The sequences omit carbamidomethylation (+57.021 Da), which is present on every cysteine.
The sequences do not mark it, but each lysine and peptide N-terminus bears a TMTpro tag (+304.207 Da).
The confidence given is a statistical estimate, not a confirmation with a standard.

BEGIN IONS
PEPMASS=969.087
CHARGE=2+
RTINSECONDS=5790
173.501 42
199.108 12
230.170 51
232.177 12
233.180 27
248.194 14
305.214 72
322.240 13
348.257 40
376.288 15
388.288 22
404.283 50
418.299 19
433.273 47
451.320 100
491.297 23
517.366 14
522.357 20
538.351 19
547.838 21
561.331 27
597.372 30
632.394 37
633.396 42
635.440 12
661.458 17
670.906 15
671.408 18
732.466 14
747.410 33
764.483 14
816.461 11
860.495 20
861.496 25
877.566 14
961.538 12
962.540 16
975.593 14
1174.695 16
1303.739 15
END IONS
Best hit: QQWITVLELAK
How sure: near certain
Modified residues: only the fixed ones
Chemical formula: C78[13C]14H151N17[15N]4O23
Monoisotopic mass: 1936.1643 Da
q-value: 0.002
From protein: Oxysterol-binding protein (Osbp2, D3ZHG4)
Organism: Rattus norvegicus
Assignments: 305.214 = whole tag, 433.273 = b1, 451.320 = y1, 522.357 = y2, 561.331 = b2, 635.440 = y3, 747.410 = b3, 764.483 = y4, 860.495 = b4, 877.566 = y5, 961.538 = b5

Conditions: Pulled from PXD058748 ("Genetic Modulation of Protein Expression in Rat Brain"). The sample was taken from Rattus norvegicus. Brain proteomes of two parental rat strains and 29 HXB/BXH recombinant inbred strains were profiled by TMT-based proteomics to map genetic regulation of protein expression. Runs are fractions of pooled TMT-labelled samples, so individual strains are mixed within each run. Sample details: material: whole brain. The protein sample was treated with trypsin for digestion. Acquisition details: instrument Orbitrap Fusion, fragmentation HCD.